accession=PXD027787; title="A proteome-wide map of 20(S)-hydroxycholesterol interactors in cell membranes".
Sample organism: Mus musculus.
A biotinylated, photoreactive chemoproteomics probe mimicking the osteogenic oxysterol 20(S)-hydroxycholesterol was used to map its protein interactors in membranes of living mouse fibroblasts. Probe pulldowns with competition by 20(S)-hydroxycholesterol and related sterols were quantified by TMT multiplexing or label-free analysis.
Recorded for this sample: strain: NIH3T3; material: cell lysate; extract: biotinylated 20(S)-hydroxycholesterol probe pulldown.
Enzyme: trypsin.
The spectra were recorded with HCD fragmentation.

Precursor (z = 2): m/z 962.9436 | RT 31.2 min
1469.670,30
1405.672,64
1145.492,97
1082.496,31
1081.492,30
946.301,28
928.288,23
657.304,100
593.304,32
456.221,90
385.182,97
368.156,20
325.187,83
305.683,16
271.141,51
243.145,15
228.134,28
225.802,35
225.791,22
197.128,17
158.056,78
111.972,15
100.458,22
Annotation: [(657.304, "y5"), (1145.492, "y9"), (1469.670, "y12 +PVQ"), (158.056, "b1 +[Carbamyl]-N"), (271.141, "b2 +L"), (385.182, "b3 +N"), (456.221, "b4 +A"), (593.304, "y5-CH4SO"), (1081.492, "y9-CH4SO"), (1405.672, "y12-CH4SO"), (368.156, "b3-NH3"), (243.145, "a2"), (197.128, "int(PV)"), (228.134, "int(LN)"), (325.187, "int(PVQ)"), (1082.496, "y9-CH4SO M+1")]
Top candidate: [Carbamyl]-NLNAPVQPFEDPEHM[Oxidation]K (weak, 40%); else something unlisted (weak, 60%)
Observed mass: 1923.873 Da